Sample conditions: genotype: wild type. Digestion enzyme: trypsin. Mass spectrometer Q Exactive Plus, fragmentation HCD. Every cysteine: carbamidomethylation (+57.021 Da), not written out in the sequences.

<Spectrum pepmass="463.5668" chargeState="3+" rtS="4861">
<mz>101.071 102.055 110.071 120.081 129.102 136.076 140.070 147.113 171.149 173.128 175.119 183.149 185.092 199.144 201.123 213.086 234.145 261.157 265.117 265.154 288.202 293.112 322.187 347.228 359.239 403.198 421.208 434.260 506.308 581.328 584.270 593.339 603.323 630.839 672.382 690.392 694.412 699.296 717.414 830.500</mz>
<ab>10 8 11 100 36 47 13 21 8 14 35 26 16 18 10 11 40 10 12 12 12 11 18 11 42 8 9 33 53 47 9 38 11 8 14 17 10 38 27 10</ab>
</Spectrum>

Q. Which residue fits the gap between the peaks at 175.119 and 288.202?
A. The step is 113.083; leucine or isoleucine (L/I) has residue mass 113.084 and matches it.

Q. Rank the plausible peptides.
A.
1. KYEYDPSFAIR: 99%

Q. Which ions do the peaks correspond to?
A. y1 at 175.119 | y2 at 288.202 | y3 at 359.239 | y4 at 506.308 | y5 at 593.339 | y6 at 690.392 | b3 at 421.208 | b4 at 584.270 | b5 at 699.296 | y6-H2O at 672.382 | b3-H2O at 403.198 | int(PS) at 185.092 | int(DP) at 213.086 | int(YE-CO) at 265.117 | int(YE) at 293.112 | E immonium at 102.055 | F immonium at 120.081 | Y immonium at 136.076

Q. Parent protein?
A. 5'-nucleotidase domain-containing protein 3 (Nt5dc3, Q3UHB1), residues 136 to 146; it is shared, with other genes numbering 1.